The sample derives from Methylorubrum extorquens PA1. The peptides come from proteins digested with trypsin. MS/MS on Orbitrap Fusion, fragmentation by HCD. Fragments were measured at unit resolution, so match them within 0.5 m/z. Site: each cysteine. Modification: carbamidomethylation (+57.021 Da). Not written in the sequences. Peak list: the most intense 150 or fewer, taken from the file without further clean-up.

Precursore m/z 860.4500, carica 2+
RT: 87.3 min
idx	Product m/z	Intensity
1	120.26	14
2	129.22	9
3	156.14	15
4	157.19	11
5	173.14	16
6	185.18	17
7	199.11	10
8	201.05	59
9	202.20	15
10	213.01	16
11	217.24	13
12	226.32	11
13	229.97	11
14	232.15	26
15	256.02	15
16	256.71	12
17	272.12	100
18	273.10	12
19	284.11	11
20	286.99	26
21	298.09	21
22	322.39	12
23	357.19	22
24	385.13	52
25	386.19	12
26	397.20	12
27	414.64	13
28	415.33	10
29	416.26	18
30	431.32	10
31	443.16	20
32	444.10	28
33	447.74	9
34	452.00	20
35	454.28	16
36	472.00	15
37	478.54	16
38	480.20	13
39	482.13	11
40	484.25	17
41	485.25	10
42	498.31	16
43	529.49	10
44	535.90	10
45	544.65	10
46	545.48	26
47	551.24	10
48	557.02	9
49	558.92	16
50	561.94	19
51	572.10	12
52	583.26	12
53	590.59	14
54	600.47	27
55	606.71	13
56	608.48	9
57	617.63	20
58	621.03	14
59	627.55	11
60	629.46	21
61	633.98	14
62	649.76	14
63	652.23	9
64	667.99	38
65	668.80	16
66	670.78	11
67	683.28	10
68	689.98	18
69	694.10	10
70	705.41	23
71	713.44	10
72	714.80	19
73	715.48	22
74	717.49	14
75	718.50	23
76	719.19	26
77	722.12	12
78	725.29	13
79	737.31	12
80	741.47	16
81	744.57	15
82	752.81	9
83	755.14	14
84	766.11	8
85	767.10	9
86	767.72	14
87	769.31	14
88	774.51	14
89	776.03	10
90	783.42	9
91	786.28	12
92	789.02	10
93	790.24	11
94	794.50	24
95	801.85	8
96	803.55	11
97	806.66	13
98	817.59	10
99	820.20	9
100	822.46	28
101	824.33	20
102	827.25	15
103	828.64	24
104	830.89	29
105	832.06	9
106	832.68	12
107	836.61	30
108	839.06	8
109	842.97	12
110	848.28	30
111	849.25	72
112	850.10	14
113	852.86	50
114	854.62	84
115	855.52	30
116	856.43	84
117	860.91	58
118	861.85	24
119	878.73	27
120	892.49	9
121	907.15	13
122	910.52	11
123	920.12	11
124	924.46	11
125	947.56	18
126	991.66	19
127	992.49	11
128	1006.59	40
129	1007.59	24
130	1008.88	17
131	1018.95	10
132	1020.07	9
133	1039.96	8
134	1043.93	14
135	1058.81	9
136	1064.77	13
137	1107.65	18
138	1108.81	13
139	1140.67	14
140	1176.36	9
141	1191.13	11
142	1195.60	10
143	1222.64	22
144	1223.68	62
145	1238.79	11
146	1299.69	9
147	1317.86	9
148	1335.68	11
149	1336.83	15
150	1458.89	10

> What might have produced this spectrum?
AEAILDTGFSDALAAVR
Confidence in the match: firm
Other candidates: none close

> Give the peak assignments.
120.26 is Imm-F, 173.14 is a2, 201.05 is b2, 272.12 is b3, 357.19 is a4, 385.13 is b4, 386.19 is b4 isotope, 416.26 is y4, 480.20 is b5-18, 498.31 is b5, 529.49 is y5, 600.47 is y6, 715.48 is y7, 1006.59 is y10, 1007.59 is y10 isotope, 1107.65 is y11, 1108.81 is y11 isotope, 1222.64 is y12, 1335.68 is y13

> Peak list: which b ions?
b2, b3, b4 and b5.

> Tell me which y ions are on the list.
y4, y5, y6, y7, y10, y11, y12 and y13.

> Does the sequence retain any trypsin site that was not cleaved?
Missed cleavages: none.

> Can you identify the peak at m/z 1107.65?
m/z 1107.65 is due to y11, that is, the last 11 residues (TGFSDALAAVR), charge 1+.